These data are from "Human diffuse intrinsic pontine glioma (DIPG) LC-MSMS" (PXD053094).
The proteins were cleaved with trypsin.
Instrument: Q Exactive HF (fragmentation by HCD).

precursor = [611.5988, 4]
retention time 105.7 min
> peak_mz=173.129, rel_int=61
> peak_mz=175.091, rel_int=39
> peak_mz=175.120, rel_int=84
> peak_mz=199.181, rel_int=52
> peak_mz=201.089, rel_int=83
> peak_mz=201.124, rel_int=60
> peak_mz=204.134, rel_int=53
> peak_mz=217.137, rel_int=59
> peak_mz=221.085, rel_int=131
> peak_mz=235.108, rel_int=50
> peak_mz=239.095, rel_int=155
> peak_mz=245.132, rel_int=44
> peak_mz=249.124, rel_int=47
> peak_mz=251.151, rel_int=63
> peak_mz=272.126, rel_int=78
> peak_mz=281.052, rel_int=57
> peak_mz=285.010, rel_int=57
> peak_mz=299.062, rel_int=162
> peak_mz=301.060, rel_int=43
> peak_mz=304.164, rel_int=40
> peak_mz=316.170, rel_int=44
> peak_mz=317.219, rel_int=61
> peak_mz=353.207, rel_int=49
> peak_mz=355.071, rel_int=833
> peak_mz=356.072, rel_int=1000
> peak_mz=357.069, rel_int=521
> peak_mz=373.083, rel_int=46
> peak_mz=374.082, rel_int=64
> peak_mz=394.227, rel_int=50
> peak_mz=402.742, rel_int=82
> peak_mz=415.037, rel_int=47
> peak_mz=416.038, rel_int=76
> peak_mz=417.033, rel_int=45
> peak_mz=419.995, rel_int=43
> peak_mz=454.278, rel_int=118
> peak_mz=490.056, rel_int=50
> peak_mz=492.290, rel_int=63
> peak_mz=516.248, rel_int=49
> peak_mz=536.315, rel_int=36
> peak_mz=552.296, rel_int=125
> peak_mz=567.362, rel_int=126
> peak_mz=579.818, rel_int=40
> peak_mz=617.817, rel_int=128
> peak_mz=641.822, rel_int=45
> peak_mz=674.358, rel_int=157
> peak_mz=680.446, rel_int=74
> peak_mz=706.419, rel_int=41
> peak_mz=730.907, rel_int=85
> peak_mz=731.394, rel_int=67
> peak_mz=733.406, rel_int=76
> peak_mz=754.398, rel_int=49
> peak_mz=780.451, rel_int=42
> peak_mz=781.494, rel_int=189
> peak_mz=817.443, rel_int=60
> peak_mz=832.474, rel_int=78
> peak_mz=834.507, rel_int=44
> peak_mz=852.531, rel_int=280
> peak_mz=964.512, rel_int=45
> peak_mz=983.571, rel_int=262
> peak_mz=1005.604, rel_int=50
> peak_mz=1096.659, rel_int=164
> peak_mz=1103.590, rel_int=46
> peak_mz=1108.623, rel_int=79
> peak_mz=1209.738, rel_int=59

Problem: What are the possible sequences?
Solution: KKQNSFVAEAMLLMATILHLGK
Assignment confidence: high

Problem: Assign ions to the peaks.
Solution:
204.134: y2
272.126: internal AEA
316.170: internal AML
317.219: y3
454.278: y4
492.290: y9++
552.296: b10++
567.362: y5
617.817: b11++
674.358: b12++
680.446: y6
706.419: y13++
730.907: b13++
733.406: b6
781.494: y7
832.474: b7
852.531: y8
983.571: y9
1096.659: y10
1103.590: b10
1209.738: y11